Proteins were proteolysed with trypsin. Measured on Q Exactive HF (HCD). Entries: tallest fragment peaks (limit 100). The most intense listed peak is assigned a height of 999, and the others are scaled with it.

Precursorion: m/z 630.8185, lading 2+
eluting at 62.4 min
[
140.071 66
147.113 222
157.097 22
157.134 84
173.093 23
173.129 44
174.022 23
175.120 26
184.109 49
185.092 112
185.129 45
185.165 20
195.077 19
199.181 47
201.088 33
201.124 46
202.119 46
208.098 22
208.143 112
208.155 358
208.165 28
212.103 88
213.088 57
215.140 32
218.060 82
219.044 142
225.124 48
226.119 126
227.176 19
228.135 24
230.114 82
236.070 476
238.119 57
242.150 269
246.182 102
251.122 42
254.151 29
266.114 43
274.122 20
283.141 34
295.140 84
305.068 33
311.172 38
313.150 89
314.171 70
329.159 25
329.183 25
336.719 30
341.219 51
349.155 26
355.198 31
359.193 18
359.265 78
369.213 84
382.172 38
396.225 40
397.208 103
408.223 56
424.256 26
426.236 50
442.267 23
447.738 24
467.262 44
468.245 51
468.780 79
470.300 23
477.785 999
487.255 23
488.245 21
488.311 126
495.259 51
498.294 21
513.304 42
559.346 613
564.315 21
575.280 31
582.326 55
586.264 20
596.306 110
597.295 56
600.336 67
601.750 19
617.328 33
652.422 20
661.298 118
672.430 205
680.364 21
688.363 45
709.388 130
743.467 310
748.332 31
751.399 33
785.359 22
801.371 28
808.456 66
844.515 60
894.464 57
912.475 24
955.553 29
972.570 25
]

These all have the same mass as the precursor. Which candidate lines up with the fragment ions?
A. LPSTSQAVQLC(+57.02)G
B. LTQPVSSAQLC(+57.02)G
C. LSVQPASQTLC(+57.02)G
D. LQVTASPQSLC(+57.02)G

Option D: LQVTASPQSLC(+57.02)G.

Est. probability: 99%
Labelled peaks: 218.060 (y2-H2O), 225.124 (b2-NH3), 236.070 (y2), 242.150 (b2), 341.219 (b3), 349.155 (y3), 424.256 (b4-H2O), 442.267 (b4), 513.304 (b5), 582.326 (b6-H2O), 600.336 (b6), 661.298 (y6), 680.364 (b7-NH3), 748.332 (y7), 894.464 (b9-H2O), 912.475 (b9)